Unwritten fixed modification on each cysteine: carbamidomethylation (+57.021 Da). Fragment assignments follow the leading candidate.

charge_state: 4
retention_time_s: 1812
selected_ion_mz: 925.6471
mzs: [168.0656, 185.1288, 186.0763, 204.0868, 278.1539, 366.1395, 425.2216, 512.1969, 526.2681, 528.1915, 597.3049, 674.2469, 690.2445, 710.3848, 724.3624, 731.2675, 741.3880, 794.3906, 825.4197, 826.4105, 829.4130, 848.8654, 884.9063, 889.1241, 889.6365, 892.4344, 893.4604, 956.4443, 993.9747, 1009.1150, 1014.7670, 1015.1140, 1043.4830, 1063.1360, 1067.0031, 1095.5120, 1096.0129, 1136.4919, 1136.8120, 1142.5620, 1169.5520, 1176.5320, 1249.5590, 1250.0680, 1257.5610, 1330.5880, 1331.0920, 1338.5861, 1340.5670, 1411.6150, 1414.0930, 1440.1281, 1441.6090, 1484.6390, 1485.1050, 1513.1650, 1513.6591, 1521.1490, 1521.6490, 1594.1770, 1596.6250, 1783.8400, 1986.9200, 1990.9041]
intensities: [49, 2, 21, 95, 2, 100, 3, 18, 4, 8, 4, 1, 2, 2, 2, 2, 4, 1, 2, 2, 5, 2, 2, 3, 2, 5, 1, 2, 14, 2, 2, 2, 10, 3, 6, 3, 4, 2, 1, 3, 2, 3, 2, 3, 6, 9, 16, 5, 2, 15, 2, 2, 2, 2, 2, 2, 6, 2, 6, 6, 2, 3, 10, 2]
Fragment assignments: 366.14 -> HexHexNAc oxonium, 204.09 -> HexNAc oxonium, 168.07 -> HexNAc-2H2O oxonium, 186.08 -> HexNAc-H2O oxonium, 512.20 -> HexHexNAcFuc oxonium, 993.97 -> Y1++, 1043.48 -> y9, 1986.92 -> Y1, 528.19 -> Hex2HexNAc oxonium, 1067.00 -> Y1+Fuc++, 1257.56 -> Y4++, 892.43 -> Y0++, 1338.59 -> Y5++, 1096.01 -> Y2++ isotope, 526.27 -> y4, 597.30 -> y5, 741.39 -> b7, 1783.84 -> Y0, 1142.56 -> y10, 425.22 -> y3, 1176.53 -> Y3++, 1095.51 -> Y2++, 825.42 -> y7, 278.15 -> y2, 710.38 -> y6, 724.36 -> b7-NH3, 956.44 -> y8, 1169.55 -> b11-H2O, 185.13 -> b2
Proposed sequence: ALSQQNVSMDLATFMK carrying about 1915 Da of N-glycan of unsettled composition, taking the precursor as the M+1 isotope peak [fairly confident]
Observed mass: 3698.559 Da

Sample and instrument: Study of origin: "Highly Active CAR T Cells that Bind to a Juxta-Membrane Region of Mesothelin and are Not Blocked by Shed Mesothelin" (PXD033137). Derived from Homo sapiens. Sample conditions: extract: anti-MSLN affinity-purified shed MSLN, trypsin digest; fraction: fraction 4. The proteins underwent trypsin digestion. Instrument = Orbitrap Fusion.